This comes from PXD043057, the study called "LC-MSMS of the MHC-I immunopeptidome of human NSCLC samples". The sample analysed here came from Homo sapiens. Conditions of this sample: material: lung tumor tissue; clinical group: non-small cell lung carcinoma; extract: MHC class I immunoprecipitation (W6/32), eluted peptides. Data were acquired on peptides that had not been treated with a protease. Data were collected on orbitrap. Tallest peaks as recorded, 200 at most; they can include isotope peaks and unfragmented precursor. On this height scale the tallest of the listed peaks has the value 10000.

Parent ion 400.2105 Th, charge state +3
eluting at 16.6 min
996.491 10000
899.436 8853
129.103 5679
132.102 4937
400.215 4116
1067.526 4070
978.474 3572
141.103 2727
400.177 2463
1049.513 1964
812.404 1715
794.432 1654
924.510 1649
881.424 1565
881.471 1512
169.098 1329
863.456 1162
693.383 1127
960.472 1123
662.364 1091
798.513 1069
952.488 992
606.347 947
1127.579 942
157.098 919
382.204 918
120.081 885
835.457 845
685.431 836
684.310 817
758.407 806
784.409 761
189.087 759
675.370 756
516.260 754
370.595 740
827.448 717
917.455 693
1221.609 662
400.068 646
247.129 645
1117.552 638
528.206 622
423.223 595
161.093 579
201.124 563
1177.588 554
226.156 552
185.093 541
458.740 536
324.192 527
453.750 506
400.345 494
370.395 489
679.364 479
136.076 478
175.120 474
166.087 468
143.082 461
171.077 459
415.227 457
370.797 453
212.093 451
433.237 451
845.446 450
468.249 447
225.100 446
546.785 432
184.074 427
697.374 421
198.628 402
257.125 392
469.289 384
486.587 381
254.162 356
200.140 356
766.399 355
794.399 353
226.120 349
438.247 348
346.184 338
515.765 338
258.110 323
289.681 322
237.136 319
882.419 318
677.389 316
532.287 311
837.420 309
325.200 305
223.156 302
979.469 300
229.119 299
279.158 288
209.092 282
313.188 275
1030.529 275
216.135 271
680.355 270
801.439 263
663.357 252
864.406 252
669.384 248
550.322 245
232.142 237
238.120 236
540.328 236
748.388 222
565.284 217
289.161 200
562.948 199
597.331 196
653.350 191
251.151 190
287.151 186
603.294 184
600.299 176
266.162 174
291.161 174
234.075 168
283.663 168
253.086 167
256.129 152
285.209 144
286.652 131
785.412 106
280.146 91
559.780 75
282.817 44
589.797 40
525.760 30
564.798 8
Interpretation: APSKRHSTSDL
ID confidence: 99%
Lower-ranked matches: none in contention
Theoretical neutral mass: 1197.6102 Da; Share of listed intensity explained: 24%; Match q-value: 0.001; Organism: Homo sapiens; Precursor neutral mass: 1197.610 Da; Residues whose order the peaks leave open: K4-R5, S7-T8
Ions assigned: 132.102 is y1, 141.103 is a2, 169.098 is b2, 229.119 is y2-H2O, 238.120 is b3-H2O, 247.129 is y2, 256.129 is b3, 313.188 is int PSK, 400.215 is parent(3+), 433.237 is b8(2+), 469.289 is int PSKR, 515.765 is y9(2+), 540.328 is b5, 606.347 is int PSKRH, 677.389 is b6, 693.383 is int PSKRHS, 1030.529 is y9, 1049.513 is b10-H2O, 1067.526 is b10, 1127.579 is y10